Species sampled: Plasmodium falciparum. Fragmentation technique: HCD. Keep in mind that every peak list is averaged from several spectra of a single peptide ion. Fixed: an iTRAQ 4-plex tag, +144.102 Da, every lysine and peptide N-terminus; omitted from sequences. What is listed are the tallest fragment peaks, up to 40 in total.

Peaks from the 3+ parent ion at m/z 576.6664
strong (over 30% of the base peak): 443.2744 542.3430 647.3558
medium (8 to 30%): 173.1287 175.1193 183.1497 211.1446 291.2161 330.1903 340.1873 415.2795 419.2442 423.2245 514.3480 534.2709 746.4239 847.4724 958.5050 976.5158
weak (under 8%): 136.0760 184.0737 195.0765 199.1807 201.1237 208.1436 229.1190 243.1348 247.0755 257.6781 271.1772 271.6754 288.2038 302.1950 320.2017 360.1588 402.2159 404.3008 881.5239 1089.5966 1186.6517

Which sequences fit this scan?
{"GQLVPLETVLDMLR": 0.99}

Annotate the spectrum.
175.12: y1, 288.20: y2, 419.24: y3, 534.27: y4, 647.36: y5, 746.42: y6, 847.47: y7, 976.52: y8, 1089.60: y9, 1186.65: y10, 330.19: b2, 443.27: b3, 542.34: b4, 881.52: b7, 271.18: y2-NH3, 402.22: y3-NH3, 958.51: y8-H2O, 302.20: a2, 415.28: a3, 514.35: a4, 173.13: internal TV-CO, 183.15: internal PL-CO, 201.12: internal TV, 211.14: internal PL, 229.12: internal LD, 243.13: internal LE, 247.08: internal DM, 340.19: internal PLE, 360.16: internal LDM

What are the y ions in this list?
y1, y2, y3, y4, y5, y6, y7, y8, y9 and y10.